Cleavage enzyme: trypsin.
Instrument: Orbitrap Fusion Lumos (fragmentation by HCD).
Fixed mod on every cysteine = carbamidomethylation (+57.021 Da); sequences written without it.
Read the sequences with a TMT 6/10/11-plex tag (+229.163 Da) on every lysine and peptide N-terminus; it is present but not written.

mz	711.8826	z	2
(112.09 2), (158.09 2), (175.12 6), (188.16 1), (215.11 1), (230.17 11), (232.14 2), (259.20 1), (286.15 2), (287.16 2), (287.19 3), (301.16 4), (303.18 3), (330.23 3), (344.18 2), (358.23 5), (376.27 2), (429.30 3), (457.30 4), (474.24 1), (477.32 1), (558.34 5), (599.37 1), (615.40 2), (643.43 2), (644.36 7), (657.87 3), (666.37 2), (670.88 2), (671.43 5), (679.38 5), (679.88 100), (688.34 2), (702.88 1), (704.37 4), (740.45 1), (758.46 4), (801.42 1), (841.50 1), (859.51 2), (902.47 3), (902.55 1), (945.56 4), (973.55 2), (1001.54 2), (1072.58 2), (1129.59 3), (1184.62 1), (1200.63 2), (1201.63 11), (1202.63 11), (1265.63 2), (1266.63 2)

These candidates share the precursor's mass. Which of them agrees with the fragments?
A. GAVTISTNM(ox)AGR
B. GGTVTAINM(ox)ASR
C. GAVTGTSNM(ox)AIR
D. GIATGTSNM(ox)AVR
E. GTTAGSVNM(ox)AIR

A = GAVTISTNM(ox)AGR.

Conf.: almost certain
Peak labels: imm(R-NH3) = 112.09, y1-NH3 = 158.09, y1 = 175.12, y2-NH3 = 215.11, tag ion = 230.17, y2 = 232.14, a1 = 259.20, y3-NH3 = 286.15, b1 = 287.19, y3 = 303.18, a2 = 330.23, b2 = 358.23, a3 = 429.30, b3 = 457.30, b4 = 558.34, a5 = 643.43, b5 = 671.43, prec-CH4SO^2+ = 679.88, y7-CH4SO = 688.34, prec-H2O^2+ = 702.88, b6-H2O = 740.45, b6 = 758.46, y8-CH4SO = 801.42, b7-H2O = 841.50, b7 = 859.51, y9-CH4SO = 902.47, a8 = 945.56, b8 = 973.55, y10-CH4SO = 1001.54, y11-CH4SO = 1072.58